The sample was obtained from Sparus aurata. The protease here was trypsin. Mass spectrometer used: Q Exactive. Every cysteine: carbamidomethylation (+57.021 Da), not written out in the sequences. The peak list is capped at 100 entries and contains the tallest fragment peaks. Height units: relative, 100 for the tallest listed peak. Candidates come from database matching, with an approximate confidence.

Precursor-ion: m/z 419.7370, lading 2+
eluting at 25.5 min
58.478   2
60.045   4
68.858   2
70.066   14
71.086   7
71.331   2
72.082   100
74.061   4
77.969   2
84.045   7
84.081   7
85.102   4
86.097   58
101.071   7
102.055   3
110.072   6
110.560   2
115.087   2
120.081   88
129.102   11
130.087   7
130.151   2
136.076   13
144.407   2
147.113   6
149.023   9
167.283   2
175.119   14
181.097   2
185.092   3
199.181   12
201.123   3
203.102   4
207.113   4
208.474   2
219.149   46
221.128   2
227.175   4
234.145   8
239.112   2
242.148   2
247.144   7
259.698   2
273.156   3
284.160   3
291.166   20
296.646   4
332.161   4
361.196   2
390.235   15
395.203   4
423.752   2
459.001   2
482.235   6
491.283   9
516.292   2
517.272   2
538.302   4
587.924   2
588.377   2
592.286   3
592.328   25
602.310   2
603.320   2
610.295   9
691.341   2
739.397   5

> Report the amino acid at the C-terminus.
Lysine [K].

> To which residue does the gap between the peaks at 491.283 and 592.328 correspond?
Observed difference: 101.045. Matching residue: threonine (T). Residue mass: 101.048.

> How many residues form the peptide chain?
The peptide has 8 residues.

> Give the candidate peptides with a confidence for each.
VFTTVGSK (high)

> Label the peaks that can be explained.
60.045 → imm(S)
72.082 → imm(V)
74.061 → imm(T)
84.081 → imm(K-NH3)
120.081 → imm(F)
129.102 → y1-H2O
130.087 → y1-NH3
147.113 → y1
185.092 → TT-H2O internal
201.123 → TV internal
203.102 → TT internal
219.149 → a2
234.145 → y2
247.144 → b2
273.156 → y3-H2O
291.166 → y3
361.196 → y7-H2O²⁺
390.235 → y4
491.283 → y5
592.328 → y6
739.397 → y7

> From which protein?
Fatty acid synthase (FASN, A0A671VFH0), residues 1720 to 1727; the same sequence is also encoded elsewhere (other genes: 1).

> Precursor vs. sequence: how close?
m/z (calc) = 419.7371; error = -0.2 ppm.

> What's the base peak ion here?
m/z 72.082 is assigned as imm(V), that is, the immonium ion of valine.

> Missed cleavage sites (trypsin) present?
Missed cleavages: none.